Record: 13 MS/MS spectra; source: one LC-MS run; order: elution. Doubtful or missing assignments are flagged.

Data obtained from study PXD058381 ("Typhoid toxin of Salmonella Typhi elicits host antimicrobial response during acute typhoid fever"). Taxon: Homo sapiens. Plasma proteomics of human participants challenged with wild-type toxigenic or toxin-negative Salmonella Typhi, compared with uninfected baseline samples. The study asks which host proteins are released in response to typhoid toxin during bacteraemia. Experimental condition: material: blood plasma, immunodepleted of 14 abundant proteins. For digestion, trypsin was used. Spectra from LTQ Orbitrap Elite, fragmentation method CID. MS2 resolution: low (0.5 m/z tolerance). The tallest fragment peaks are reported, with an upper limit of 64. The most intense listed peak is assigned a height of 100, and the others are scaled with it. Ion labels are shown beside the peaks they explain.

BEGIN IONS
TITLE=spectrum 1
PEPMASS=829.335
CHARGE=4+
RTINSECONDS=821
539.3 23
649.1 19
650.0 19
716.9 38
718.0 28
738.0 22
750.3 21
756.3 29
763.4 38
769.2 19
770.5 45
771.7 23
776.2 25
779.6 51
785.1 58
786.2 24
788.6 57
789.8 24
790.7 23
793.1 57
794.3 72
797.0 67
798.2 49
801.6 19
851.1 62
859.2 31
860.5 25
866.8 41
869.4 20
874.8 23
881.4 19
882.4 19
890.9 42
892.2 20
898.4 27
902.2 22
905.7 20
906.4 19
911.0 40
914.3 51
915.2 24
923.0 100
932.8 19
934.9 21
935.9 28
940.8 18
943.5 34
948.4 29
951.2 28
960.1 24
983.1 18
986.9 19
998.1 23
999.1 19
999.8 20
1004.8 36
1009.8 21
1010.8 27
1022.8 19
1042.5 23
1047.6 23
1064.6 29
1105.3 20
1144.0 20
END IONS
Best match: unknown
Precursor neutral mass: 3313.311 Da

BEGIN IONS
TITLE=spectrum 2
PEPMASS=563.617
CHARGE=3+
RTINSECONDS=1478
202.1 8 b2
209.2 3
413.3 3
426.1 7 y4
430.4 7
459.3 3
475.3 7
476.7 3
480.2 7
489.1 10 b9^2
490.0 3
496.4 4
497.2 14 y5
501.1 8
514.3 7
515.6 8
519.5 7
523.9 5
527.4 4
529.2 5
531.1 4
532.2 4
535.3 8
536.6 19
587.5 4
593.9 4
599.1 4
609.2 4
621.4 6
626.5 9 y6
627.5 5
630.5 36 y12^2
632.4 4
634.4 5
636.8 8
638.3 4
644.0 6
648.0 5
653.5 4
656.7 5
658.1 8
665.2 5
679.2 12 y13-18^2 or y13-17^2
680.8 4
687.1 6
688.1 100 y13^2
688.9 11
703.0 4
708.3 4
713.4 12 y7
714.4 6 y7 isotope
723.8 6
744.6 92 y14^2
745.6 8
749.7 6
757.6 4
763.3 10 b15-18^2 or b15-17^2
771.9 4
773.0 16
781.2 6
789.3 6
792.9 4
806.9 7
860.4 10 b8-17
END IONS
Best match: SNLN[+0.9840]GRYAVSEAAAHK
Probability: 0.98
Elemental formula: C71H113N23O25 | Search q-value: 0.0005 | Source protein: Ficolin-3 (FCN3, O75636) | Precursor neutral mass: 1687.829 Da

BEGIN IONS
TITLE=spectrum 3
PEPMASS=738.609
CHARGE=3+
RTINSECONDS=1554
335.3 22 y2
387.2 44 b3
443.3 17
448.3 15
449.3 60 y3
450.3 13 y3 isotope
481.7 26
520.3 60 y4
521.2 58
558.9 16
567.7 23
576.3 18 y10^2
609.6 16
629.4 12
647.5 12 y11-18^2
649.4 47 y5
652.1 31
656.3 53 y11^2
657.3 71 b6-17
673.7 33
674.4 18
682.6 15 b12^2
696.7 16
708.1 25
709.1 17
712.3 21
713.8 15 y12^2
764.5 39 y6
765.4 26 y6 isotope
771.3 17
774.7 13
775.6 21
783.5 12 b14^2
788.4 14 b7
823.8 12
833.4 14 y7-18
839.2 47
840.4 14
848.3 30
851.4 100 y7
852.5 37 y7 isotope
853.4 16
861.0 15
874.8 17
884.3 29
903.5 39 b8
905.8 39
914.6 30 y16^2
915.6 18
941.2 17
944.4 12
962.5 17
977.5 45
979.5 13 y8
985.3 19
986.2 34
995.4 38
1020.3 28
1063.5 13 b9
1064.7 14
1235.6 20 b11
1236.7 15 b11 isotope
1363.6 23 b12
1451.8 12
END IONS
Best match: LLC[+57.0215]N[+0.9840]GDNDC[+57.0215]GDQSDEANC[+57.0215]R
Probability: 0.75
Competing matches: LLC[+57.0215]NGDN[+0.9840]DC[+57.0215]GDQSDEANC[+57.0215]R (prob. 0.25)
These differ only in where the modification sits.
Source protein: Complement component C8 beta chain (C8B, P07358) | Precursor neutral mass: 2212.805 Da

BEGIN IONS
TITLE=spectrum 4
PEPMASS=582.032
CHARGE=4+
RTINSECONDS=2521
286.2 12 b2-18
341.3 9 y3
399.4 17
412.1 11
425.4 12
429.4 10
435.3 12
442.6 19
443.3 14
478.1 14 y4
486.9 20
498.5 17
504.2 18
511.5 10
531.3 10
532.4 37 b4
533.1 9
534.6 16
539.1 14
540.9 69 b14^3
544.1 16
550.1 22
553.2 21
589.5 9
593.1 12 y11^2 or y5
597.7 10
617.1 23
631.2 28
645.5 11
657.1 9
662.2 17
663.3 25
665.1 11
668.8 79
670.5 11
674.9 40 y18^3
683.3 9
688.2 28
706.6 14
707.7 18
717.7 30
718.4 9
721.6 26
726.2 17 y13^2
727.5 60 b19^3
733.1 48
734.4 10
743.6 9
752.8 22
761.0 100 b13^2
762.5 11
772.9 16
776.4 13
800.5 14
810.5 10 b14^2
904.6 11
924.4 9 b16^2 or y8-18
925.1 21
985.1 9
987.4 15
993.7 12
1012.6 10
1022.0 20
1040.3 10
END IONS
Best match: [+27.9949]-FKLDDDLEHQGGHVLDHGHK
Probability: 0.75
Precursor neutral mass: 2324.099 Da

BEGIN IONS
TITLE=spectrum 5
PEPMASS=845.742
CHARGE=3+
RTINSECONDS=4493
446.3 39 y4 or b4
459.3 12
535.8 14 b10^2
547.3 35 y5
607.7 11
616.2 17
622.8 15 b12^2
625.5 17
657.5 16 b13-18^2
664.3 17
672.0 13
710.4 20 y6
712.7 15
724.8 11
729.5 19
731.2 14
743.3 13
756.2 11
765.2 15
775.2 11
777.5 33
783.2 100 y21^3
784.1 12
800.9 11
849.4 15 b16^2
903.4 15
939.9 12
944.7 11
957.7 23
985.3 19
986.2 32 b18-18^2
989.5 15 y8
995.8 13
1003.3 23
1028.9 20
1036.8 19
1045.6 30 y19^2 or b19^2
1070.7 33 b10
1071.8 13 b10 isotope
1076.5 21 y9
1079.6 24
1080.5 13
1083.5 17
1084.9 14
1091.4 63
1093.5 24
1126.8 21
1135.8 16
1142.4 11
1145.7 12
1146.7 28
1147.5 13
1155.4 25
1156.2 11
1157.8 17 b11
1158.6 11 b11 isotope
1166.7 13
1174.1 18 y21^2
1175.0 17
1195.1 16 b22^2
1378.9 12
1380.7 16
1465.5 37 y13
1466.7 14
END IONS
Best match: GMTRPLSTLISSSQSC[+47.9847]QYTLDAK
Probability: 0.90
Elemental formula: C104H175N29O40S2 | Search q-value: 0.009 | Source protein: Apolipoprotein B-100 (APOB, P04114) | Precursor neutral mass: 2534.204 Da

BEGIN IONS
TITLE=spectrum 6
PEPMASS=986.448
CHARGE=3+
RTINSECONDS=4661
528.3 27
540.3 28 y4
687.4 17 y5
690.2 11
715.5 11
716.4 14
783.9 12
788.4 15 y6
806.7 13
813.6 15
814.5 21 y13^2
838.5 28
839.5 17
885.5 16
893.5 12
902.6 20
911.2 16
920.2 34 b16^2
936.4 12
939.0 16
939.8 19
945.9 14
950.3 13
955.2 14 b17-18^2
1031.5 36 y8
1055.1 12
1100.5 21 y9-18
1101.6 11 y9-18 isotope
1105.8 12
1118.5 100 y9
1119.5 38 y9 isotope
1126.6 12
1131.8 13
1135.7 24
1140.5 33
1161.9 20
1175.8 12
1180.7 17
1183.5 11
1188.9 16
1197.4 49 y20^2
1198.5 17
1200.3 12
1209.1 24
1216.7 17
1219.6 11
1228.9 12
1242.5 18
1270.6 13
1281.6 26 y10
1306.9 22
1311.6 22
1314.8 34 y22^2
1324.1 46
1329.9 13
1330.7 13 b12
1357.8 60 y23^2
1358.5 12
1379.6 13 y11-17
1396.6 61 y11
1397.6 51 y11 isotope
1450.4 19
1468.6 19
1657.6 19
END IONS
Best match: ELSSFIDKGQ[-17.0265]ELC[+57.0215]ADYSENTFTEYK
Probability: 0.30
Precursor neutral mass: 2956.322 Da

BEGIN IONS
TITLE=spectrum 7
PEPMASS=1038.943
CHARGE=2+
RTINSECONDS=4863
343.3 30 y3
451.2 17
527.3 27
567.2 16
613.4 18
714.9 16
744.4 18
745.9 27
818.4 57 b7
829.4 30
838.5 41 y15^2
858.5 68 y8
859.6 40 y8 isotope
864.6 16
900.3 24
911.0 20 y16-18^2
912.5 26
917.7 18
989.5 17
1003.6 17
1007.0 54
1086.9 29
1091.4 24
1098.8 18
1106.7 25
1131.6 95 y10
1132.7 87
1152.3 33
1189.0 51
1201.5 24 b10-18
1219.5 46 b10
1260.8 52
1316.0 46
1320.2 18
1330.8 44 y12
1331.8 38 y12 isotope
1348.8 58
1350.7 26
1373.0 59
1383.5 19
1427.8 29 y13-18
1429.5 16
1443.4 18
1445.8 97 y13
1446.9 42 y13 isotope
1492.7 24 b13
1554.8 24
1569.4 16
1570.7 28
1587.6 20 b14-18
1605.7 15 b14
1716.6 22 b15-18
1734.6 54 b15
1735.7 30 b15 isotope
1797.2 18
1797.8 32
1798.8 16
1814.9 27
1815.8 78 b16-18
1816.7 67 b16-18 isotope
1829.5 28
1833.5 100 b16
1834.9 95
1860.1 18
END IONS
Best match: C[+47.9847]SYTEDAQC[+57.0215]IDGTIEVPK
Probability: 0.85
Elemental formula: C84H133N21O36S2 | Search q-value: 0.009 | Source protein: Beta-2-glycoprotein 1 (APOH, P02749) | Precursor neutral mass: 2075.871 Da

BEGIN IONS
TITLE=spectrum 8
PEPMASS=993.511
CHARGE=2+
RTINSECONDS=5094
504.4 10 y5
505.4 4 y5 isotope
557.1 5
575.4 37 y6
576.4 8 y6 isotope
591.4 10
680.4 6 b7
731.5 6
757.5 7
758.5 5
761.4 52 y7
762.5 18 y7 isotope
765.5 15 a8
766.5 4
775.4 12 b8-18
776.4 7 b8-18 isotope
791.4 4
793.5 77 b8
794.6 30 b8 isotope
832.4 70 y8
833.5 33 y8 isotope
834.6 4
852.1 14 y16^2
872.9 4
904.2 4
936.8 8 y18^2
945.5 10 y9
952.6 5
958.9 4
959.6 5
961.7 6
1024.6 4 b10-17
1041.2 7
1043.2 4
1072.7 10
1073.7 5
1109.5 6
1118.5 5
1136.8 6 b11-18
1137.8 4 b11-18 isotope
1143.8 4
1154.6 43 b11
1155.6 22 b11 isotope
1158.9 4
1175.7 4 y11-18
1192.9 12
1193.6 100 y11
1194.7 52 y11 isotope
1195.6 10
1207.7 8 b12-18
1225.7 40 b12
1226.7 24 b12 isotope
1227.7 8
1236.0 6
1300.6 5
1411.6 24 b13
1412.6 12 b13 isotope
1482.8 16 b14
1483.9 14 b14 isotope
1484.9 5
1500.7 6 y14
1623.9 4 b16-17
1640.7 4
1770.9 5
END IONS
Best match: LAVTTHGLPC[+47.9847]LAWASAQAK
Probability: 0.90
Elemental formula: C87H140N24O27S | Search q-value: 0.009 | Source protein: Prothrombin (F2, P00734) | Precursor neutral mass: 1985.007 Da

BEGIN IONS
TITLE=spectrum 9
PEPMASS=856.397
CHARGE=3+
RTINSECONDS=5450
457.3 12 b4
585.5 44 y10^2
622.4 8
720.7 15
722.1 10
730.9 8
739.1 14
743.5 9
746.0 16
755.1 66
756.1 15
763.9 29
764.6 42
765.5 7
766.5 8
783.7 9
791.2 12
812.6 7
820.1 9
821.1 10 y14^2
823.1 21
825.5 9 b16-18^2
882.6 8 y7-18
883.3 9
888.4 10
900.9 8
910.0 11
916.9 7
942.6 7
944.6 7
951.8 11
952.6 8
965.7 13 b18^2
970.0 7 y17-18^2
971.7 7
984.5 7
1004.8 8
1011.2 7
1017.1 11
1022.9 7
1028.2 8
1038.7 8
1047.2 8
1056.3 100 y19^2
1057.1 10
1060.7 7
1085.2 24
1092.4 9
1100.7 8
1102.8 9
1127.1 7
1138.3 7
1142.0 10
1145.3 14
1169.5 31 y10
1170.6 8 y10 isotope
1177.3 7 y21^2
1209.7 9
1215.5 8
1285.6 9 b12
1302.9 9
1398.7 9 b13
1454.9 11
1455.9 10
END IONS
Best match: TLEIPGNSDPNM[+15.9949]IPDGDFNSYVR
Probability: 0.30
Competing matches: TLEIP[+15.9949]GNSDPNMIPDGDFNSYVR (prob. 0.10)
These differ only in where the modification sits.
Precursor neutral mass: 2566.169 Da

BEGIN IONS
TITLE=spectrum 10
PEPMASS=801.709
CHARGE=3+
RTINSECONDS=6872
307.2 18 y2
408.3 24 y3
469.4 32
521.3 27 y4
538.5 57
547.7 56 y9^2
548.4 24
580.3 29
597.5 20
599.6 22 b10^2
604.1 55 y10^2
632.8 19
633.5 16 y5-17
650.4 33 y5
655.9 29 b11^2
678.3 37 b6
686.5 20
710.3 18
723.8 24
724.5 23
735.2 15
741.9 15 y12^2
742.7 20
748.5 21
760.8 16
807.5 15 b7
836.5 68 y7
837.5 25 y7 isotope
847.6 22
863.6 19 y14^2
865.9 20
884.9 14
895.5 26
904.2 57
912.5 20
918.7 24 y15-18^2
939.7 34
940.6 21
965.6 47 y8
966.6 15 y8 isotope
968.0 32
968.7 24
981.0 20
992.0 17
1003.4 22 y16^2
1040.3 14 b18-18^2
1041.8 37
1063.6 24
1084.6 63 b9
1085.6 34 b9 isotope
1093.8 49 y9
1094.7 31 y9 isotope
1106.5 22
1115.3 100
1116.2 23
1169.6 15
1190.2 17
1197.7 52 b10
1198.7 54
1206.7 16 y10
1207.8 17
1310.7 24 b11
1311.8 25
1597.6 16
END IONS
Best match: VSVLC[+47.9847]QENYLIQEGEEITC[+57.0215]K
Probability: 0.85
Elemental formula: C100H163N25O39S2 | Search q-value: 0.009 | Source protein: Complement factor H (CFH, P08603) | Precursor neutral mass: 2402.105 Da

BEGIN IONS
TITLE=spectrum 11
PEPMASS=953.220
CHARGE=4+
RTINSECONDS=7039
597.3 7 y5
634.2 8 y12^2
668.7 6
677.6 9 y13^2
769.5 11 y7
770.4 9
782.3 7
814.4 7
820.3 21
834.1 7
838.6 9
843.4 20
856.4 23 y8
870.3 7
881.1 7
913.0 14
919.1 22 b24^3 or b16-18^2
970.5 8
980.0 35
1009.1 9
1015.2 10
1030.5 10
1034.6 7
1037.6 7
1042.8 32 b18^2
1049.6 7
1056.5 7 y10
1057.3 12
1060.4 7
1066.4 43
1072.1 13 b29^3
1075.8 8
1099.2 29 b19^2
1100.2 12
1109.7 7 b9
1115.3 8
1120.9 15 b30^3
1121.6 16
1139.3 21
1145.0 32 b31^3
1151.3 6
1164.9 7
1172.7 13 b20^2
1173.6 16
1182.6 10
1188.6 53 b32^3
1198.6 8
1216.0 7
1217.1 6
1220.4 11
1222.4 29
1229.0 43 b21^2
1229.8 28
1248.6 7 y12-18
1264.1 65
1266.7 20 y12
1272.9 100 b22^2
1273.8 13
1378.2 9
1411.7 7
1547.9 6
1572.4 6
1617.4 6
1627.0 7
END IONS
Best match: FATTFYQHLADSKNDN[+0.9840]DNIFLSPLSISTAFAMTK
Probability: 0.35
Competing matches: FATTFYQHLADSKNDNDN[+0.9840]IFLSPLSISTAFAMTK (prob. 0.35); FATTFYQHLADSKN[+0.9840]DNDNIFLSPLSISTAFAMTK (prob. 0.15)
These differ only in where the modification sits.
Source protein: Antithrombin-III (SERPINC1, P01008) | Precursor neutral mass: 3808.851 Da

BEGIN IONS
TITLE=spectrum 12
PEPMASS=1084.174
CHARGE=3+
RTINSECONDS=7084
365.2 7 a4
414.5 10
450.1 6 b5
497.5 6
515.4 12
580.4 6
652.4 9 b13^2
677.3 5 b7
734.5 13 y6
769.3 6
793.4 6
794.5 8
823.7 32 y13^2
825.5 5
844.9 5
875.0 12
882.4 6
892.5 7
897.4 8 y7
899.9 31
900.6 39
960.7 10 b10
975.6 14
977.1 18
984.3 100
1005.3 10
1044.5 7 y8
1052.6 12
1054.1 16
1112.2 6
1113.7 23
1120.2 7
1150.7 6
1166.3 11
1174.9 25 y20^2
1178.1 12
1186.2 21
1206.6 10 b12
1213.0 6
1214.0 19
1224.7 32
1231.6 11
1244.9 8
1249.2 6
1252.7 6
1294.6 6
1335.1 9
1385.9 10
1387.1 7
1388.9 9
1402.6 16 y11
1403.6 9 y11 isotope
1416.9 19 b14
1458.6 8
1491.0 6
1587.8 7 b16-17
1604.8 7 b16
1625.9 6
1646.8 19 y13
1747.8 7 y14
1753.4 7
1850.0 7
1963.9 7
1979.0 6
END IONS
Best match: TAGYGINILGMDPLSTPFDNEFYN[+0.9840]GLC[+57.0215]NR
Probability: 0.30
Competing matches: TAGYGINILGMDPLSTPFDNEFYNGLC[+57.0215]N[+0.9840]R (prob. 0.10)
These differ only in where the modification sits.
Precursor neutral mass: 3249.500 Da

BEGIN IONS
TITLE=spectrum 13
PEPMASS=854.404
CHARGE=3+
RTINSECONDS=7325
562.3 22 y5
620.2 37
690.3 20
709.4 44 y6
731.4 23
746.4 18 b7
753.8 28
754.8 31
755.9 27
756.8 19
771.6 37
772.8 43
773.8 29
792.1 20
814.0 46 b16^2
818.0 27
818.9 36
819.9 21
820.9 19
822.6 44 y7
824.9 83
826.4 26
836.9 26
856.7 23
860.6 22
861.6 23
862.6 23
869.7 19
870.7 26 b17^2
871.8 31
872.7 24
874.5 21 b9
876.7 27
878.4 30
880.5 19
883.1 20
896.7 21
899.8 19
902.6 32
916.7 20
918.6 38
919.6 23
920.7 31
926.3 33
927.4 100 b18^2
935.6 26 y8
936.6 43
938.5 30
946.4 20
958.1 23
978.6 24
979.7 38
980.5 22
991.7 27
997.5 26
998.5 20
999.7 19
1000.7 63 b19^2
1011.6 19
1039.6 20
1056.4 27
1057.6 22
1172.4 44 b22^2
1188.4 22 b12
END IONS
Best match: N[+0.9840]SLLGMEGANSIFSGFLLFPDMEA
Probability: 0.75
Competing matches: NSLLGMEGAN[+0.9840]SIFSGFLLFPDMEA (prob. 0.05)
These differ only in where the modification sits.
Precursor neutral mass: 2560.190 Da